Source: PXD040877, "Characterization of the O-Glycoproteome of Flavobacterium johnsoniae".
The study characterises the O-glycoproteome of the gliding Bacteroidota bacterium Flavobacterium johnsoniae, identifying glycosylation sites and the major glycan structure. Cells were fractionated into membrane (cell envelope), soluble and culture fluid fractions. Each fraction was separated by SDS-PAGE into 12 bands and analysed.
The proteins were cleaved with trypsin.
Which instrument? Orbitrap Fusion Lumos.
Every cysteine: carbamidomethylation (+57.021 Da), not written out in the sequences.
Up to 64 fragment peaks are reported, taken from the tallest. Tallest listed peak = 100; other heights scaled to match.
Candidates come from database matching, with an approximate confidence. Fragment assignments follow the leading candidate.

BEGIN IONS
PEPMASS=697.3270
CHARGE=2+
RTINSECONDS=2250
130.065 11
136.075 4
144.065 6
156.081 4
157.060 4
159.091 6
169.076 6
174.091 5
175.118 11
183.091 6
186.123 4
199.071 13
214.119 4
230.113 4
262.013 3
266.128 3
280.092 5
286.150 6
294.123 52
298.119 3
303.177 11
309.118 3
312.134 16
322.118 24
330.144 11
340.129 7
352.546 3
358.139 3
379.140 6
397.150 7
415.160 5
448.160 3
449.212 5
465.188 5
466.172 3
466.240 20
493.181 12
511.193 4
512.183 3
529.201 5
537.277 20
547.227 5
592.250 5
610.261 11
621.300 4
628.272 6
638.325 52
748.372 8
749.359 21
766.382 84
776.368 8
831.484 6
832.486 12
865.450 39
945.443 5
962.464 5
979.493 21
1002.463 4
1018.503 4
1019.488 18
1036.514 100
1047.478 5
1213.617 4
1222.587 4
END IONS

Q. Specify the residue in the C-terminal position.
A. That is arginine (R).

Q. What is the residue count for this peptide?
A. 11 amino acid residues.

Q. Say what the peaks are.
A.
175.118	y1 +R
303.177	y2 +Q
466.240	y3 +Y
537.277	y4 +A
638.325	y5 +T
766.382	y6 +Q
865.450	y7 +V
979.493	y8 +N
1036.514	y9 +G
1222.587	y10 +W
358.139	b2 +[+42.0106]-EW
415.160	b3 +G
529.201	b4 +N
628.272	b5 +V
286.150	y2-NH3
449.212	y3-NH3
621.300	y5-NH3
748.372	y6-H2O
749.359	y6-NH3
962.464	y8-NH3
1018.503	y9-H2O
1019.488	y9-NH3
340.129	b2-H2O
397.150	b3-H2O
511.193	b4-H2O
610.261	b5-H2O
144.065	a1
330.144	a2
186.123	NV-CO internal
214.119	NV internal
230.113	QT internal
136.075	imm(Y)
159.091	imm(W)

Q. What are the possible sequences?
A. [+42.0106]-EWGNVQTAYQR
Estimated confidence: good

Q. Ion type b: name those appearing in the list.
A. b2, b3, b4 and b5.